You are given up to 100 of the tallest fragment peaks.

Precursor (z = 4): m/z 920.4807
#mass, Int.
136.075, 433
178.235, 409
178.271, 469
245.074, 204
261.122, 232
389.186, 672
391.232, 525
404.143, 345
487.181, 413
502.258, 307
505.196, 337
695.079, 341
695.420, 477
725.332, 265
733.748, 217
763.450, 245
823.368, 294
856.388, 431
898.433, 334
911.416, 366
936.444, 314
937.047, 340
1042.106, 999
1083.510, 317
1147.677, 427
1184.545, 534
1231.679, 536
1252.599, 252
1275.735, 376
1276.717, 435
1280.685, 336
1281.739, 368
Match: [Gln->pyro-Glu]-QEYTNPYQLVDFDPLFISHLGAPKPLHVSLTR
Certainty: 0.60
Measured neutral mass: 3677.894 Da
Labelled peaks: 1042.106 y19^2, 136.075 Imm-Y, 1147.677 y10, 487.181 b4-H2O, 1275.735 y12, 404.143 b3, 695.079 y19^3, 937.047 y17^2, 505.196 b4, 763.450 y14^2

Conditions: Conditions of this sample: organism: Saccharomyces cerevisiae. Peptides were generated by digestion with trypsin. Dissociation method: HCD.